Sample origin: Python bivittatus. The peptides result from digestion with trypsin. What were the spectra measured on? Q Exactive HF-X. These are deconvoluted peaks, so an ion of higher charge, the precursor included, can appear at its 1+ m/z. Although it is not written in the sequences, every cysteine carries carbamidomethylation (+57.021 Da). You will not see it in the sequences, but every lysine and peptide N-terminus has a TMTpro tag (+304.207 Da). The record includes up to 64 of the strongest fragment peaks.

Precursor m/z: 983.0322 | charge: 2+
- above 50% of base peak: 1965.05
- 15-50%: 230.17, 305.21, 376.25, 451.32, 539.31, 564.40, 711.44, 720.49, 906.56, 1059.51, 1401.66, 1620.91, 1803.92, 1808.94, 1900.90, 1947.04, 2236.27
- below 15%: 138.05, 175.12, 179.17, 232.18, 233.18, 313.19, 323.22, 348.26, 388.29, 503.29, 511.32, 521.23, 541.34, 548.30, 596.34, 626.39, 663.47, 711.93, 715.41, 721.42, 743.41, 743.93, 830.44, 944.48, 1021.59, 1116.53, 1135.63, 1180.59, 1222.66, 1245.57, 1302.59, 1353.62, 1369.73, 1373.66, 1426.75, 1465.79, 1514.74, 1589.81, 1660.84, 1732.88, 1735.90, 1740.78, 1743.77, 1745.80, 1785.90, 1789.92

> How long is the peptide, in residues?
The peptide has 13 residues.

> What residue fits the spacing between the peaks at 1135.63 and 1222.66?
The observed gap, 87.03, agrees with the residue mass of serine (S), 87.03.

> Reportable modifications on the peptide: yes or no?
None.

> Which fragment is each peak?
1965.05 (precursor), 451.32 (y1), 376.25 (b1), 906.56 (y6), 1059.51 (b7), 564.40 (y2), 539.31 (b2), 720.49 (y4), 305.21 (tag ion), 1401.66 (b11), 1245.57 (b9), 743.41 (b4), 1302.59 (b10), 1514.74 (b12), 596.34 (b3), 348.26 (a1), 1222.66 (y9), 1426.75 (y11), 1589.81 (y12), 715.41 (a4), 1021.59 (y7), 944.48 (b6), 830.44 (b5), 1373.66 (a11), 1135.63 (y8), 663.47 (y3), 1116.53 (b8), 511.32 (a2), 1369.73 (y10)

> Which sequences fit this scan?
AYGFSNDGEGVLK [99%]

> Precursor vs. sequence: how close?
Calculated m/z: 983.0323; error: -0.1 ppm.

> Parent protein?
Protein C10 (CUNH12orf57, A0A9F2MVL1), residues 76 to 88.

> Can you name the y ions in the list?
y1, y2, y3, y4, y6, y7, y8, y9, y10, y11 and y12.